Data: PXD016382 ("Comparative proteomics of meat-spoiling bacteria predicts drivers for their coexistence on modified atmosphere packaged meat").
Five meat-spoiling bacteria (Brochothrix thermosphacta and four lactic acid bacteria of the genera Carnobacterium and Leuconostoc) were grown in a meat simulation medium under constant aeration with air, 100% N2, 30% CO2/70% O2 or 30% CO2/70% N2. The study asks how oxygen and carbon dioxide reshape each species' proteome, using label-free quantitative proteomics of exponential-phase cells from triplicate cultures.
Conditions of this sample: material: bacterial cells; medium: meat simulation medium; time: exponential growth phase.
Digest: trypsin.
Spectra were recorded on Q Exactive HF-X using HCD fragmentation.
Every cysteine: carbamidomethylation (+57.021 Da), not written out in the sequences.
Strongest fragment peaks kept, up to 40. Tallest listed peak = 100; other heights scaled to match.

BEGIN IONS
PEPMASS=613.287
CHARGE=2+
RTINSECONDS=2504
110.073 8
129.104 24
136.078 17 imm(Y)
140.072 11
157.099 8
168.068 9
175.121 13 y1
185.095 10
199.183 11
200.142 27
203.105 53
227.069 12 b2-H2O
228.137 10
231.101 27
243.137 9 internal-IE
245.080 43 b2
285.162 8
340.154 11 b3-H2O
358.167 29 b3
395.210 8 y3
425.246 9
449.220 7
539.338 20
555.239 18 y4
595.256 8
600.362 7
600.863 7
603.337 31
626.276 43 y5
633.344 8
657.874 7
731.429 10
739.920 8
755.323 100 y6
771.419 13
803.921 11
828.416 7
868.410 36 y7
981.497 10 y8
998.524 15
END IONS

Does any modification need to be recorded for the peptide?
The answer is no.

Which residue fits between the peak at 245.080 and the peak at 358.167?
Observed 113.087, residue mass 113.084, matched to leucine or isoleucine (L/I).

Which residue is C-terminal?
Residue: arginine (R).

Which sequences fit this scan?
EDLIEACGYR 0.99

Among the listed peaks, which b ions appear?
b2 and b3.

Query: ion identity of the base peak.
The signal at m/z 755.323 is annotated y6: the last 6 residues (EACGYR), charge 1+.

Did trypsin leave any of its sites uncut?
No missed sites.